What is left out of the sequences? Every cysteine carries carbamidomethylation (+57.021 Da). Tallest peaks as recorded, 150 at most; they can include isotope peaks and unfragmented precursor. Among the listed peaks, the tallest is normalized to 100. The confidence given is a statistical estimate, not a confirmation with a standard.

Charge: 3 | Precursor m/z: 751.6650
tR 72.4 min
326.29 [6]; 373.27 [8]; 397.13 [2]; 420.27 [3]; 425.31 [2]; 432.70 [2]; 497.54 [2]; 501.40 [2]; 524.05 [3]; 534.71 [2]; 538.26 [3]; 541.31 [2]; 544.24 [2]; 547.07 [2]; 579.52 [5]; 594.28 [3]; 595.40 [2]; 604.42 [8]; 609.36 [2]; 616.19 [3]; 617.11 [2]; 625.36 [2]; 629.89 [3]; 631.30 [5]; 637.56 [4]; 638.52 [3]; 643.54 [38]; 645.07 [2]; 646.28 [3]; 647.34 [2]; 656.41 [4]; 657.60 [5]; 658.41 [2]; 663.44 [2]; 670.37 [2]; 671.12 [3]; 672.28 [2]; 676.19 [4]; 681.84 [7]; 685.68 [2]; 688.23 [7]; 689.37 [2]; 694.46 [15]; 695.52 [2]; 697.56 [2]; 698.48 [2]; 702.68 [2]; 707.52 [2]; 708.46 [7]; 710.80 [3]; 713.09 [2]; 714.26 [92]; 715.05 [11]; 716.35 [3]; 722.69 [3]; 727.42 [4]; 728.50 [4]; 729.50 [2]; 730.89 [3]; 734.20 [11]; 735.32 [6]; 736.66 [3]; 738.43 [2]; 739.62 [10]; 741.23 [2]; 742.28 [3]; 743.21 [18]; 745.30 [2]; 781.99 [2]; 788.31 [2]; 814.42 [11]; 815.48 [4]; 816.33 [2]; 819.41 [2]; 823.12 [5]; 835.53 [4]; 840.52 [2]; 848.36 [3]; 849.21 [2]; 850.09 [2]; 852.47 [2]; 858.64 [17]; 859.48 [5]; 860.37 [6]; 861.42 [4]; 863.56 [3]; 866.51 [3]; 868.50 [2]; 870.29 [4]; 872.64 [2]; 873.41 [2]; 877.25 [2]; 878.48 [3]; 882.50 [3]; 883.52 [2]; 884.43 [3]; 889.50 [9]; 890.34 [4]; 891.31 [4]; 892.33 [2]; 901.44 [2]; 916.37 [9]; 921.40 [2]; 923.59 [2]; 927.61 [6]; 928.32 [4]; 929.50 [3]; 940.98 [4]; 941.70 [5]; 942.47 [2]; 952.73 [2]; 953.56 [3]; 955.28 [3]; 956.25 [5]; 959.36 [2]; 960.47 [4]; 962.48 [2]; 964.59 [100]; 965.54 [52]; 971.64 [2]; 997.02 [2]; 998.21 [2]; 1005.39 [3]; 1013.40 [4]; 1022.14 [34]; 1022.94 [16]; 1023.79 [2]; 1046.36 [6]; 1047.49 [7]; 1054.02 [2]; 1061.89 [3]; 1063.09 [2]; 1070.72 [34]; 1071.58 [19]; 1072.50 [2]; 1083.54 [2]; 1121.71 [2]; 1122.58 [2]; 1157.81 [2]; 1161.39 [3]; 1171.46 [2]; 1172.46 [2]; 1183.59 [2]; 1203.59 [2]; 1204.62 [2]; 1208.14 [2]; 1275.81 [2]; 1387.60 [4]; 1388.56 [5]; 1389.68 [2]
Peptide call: IPDPDAEKPEDWDENEPEK
Est. probability: 0.99
Not ruled out: none close
Molecular formula: C97H141N23O39
Error: -1.1 ppm
Intensity explained: 42%
Neutral mass: 2251.973 Da
Identified fragments: 326.29 [b3+], 538.26 [b5+], 604.42 [b11++], 643.54 [y16+++], 694.46 [y11++], 714.26 [y18+++], 738.43 [b7+], 745.30 [y6+], 858.64 [y14++], 860.37 [y7+], 861.42 [y7+ isotope], 866.51 [b8+], 916.37 [y15++], 964.59 [y16++], 1022.14 [y17++], 1070.72 [y18++], 1387.60 [y11+]

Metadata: Species: Magallana gigas. Sample details: material: gill mitochondria; extract: phosphoprotein-enriched mitochondrial proteins. The digestion used trypsin. Fragmentation by CID. Expect fragment mass errors of up to 0.5 m/z.